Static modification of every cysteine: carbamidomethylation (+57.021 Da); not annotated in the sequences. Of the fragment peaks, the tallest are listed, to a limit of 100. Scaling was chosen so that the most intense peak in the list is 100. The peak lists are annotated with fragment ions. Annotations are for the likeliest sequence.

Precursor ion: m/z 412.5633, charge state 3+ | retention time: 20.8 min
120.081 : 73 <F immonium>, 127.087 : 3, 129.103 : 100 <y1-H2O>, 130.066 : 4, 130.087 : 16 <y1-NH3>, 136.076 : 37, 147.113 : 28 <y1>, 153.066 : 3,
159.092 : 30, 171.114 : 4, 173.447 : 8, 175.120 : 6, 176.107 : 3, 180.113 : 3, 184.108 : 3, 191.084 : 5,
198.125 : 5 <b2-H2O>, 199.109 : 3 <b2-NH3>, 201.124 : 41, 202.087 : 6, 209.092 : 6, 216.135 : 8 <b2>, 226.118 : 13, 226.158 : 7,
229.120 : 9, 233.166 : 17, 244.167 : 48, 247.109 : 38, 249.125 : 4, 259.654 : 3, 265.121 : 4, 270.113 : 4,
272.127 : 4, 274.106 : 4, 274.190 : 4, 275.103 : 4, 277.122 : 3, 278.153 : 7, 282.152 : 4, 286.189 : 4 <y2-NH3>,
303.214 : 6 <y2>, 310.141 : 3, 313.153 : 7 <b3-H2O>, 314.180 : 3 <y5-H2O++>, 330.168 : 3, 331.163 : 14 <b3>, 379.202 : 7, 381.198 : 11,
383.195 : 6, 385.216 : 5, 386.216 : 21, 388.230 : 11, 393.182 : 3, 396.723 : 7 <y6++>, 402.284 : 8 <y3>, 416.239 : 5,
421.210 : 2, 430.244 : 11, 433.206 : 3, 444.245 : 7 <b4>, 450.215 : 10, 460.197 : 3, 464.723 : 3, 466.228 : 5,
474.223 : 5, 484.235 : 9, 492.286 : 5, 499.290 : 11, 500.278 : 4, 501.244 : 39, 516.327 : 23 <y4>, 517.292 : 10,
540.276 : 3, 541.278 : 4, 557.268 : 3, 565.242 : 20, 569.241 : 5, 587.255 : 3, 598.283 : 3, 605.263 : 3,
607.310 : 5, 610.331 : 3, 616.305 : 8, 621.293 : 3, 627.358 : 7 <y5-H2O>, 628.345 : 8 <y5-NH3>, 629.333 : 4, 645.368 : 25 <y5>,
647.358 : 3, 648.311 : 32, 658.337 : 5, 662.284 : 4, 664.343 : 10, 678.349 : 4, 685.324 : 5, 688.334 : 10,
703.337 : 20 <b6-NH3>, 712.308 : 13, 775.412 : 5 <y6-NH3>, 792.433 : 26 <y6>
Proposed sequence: SKDIFENVRK [0.99]
Formula: C54H90N16O17; Calculated mass: 1234.6670 Da; Precursor error: +0.9 ppm; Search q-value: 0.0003; From protein: Histidine ammonia-lyase 1 (hutH1, Q8RFC2); Taxon: Fusobacterium nucleatum; Stretches of unproven order: S1-K2

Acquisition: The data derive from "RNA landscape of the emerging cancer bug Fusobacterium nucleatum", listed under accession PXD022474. The specimen is from Fusobacterium nucleatum subsp. nucleatum ATCC 23726. Experimental condition: strain: ATCC 23726. The proteins underwent trypsin digestion. Spectra were recorded on Orbitrap Fusion using HCD fragmentation.